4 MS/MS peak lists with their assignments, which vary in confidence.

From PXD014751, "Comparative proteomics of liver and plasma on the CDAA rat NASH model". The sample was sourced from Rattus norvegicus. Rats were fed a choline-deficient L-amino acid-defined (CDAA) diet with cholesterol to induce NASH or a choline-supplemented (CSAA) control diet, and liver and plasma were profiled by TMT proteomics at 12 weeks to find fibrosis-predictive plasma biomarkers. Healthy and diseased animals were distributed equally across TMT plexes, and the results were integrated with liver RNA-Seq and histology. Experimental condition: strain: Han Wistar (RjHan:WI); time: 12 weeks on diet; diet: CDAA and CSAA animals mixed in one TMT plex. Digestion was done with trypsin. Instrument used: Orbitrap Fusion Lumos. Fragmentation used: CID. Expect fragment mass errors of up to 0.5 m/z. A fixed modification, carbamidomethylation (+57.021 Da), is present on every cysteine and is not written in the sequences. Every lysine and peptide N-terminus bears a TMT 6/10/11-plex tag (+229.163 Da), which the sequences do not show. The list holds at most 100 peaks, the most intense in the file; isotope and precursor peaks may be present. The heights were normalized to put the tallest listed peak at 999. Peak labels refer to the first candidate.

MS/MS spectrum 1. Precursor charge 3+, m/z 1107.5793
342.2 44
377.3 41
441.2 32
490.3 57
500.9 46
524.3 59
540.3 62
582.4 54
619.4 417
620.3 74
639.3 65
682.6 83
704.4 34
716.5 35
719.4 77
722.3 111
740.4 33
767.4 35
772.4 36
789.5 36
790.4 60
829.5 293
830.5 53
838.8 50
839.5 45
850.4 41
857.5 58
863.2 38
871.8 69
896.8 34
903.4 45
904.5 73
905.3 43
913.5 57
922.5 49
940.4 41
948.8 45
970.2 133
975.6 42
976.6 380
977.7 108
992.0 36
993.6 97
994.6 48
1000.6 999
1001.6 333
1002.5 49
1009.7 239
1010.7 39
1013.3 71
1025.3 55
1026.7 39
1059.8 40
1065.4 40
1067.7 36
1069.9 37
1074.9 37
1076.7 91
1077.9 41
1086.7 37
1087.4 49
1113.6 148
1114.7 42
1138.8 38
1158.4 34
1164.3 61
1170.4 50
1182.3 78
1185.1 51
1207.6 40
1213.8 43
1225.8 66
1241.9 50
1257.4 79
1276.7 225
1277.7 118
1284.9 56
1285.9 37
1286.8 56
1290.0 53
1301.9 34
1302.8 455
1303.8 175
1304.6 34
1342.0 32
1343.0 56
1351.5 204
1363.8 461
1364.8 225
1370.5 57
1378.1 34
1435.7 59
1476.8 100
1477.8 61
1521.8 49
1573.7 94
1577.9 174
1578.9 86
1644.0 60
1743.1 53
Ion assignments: {"582.4": "y4", "719.4": "y5 +H", "790.4": "y6 +A", "903.4": "y7 +L", "1000.6": "y8 +P", "500.9": "y8(2+)", "1113.6": "y9 +L", "1276.7": "y10 +Y", "1363.8": "y11 +S", "682.6": "y11(2+)", "1476.8": "y12 +I", "1577.9": "y13 +T", "789.5": "y13(2+)", "1009.7": "y17(2+)", "1351.5": "y23(2+)", "377.3": "b1 +F", "490.3": "b2 +L", "619.4": "b3 +E", "716.5": "b4 +P", "829.5": "b5 +I", "976.6": "b6 +F", "1644.0": "b12", "1743.1": "b13 +V", "922.5": "b14(2+) +T", "1573.7": "b25(2+)", "772.4": "y6-H2O", "1086.7": "b7-H2O", "1284.9": "b9-H2O", "970.2": "b15-H2O(2+)", "1076.7": "a7", "1302.8": "b9 or y22(2+)", "620.3": "b3 M+1", "830.5": "b5 M+1", "977.7": "b6 M+1", "1001.6": "y8 M+1", "1114.7": "y9 M+1", "1277.7": "y10 M+1", "1285.9": "b9-H2O M+1", "1364.8": "y11 M+1", "1477.8": "y12 M+1", "1578.9": "y13 M+1"}
Ranking:
#1 FLEPIFQPTPEDVTISYLPLAHMFER picked at isotope +1, 99%
Formula: C154[13C]4H236N33[15N]O42S
Protein match: Long-chain-fatty-acid--CoA ligase 5 (Acsl5, O88813)

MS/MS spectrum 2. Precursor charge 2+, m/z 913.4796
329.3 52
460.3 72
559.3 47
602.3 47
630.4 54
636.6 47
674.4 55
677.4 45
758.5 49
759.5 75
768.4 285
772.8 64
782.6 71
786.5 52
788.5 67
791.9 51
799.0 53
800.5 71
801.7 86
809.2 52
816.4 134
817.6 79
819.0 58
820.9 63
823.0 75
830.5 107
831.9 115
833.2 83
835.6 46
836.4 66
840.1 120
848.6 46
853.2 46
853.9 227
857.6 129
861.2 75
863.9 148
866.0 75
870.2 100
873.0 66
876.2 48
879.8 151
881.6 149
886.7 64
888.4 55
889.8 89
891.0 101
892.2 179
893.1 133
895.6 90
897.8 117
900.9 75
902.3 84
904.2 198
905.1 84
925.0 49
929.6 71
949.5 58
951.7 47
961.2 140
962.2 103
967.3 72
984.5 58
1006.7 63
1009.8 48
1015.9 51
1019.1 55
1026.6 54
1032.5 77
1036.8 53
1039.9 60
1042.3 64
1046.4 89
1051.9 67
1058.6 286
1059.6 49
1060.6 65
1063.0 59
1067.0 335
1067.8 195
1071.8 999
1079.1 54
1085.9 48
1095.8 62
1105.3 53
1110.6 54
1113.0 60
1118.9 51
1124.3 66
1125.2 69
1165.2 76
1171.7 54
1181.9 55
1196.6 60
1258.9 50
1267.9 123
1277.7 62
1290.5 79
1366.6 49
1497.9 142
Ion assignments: {"768.4": "y6", "1196.6": "y10", "1267.9": "y11 +A", "1497.9": "y13 +MV", "329.3": "b1 +V", "460.3": "b2 +M", "559.3": "b3 +V", "630.4": "b4 +A", "759.5": "b5 +E", "830.5": "b6 +A", "1058.6": "b8 +LD", "1171.7": "b9 +I", "1258.9": "b10 +S", "1059.6": "b8 M+1"}
Ranking:
#1 VMVAEALDISRETY, 99%
Formula: C77[13C]4H133N18[15N]O26S
Protein match: Succinate--CoA ligase [GDP-forming] subunit beta, mitochondrial (Suclg2, A0A8I6AHY6)

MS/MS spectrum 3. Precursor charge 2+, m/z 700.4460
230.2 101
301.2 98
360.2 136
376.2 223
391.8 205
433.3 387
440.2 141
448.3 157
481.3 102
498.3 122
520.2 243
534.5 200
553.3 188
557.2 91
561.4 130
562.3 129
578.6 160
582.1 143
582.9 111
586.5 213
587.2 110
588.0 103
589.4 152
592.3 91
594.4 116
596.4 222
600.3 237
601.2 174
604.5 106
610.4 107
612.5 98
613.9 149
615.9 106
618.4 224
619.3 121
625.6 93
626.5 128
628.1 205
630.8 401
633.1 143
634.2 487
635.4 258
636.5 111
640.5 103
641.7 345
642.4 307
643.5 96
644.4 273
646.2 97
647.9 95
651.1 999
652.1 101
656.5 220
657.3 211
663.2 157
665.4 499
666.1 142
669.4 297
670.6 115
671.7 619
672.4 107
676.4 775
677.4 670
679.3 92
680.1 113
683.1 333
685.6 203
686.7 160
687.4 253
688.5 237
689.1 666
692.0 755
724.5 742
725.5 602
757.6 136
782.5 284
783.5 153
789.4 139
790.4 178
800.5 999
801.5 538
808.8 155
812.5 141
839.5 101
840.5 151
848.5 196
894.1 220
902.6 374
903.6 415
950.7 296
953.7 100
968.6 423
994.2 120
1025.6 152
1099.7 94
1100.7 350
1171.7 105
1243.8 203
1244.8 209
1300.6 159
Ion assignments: {"498.3": "y4", "724.5": "y6 +LL", "839.5": "y7 +D", "1099.7": "y9 +FL", "301.2": "b1 +A", "448.3": "b2 +F", "561.4": "b3 +L", "676.4": "b4 +D", "789.4": "b5 +L", "902.6": "b6 +L", "481.3": "y4-NH3"}
Ranking:
#1 AFLDLLPLIR, 70%

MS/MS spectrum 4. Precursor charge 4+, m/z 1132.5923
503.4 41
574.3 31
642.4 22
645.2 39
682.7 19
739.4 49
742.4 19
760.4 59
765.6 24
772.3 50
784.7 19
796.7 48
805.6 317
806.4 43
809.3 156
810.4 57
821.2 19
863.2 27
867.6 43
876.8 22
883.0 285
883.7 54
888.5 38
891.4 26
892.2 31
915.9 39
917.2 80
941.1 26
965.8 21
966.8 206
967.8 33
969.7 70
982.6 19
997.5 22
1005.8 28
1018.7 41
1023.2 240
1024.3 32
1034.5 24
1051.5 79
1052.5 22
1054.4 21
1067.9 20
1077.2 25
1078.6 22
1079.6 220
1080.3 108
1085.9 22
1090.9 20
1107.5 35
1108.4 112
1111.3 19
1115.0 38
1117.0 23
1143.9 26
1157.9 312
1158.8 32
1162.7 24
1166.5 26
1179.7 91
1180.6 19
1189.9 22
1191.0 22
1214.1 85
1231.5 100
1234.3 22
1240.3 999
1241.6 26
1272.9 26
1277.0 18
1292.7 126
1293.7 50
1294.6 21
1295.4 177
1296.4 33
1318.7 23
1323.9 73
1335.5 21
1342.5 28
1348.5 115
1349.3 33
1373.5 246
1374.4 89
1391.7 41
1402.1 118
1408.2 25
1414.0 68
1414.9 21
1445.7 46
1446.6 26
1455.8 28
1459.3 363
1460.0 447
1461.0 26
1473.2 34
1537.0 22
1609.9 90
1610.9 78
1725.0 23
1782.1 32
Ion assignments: {"503.4": "y4", "574.3": "y5 +A", "760.4": "y7 +DA", "888.5": "y8 +Q", "1051.5": "y9 +Y", "1179.7": "y10 +Q", "1292.7": "y11 +L", "1455.8": "y12 +Y", "1609.9": "y14 +PG", "805.6": "y14(2+)", "1725.0": "y15 +D", "1782.1": "y16 +G", "969.7": "y18(2+) +GV", "917.2": "b12(2+)", "966.8": "b13(2+) +V", "1023.2": "b14(2+) +I", "1079.6": "b15(2+) +L", "1108.4": "b16(2+) +G", "1157.9": "b17(2+) +V", "1231.5": "b18(2+) +F", "1295.4": "b19(2+) +Q", "1323.9": "b20(2+) +G", "1373.5": "b21(2+) +V", "1402.1": "b22(2+) +G", "1459.3": "b23(2+) +D", "1034.5": "y9-NH3", "1052.5": "y9 M+1", "1180.6": "y10 M+1", "1293.7": "y11 M+1", "1610.9": "y14 M+1"}
Ranking:
#1 QVQEFLKDGDDVVILGVFQGVGDPGYLQYQDAANTLR picked at isotope +1, 85%
Formula: C198[13C]8H319N49[15N]2O63
Protein match: Protein disulfide-isomerase A4 (Pdia4, P38659)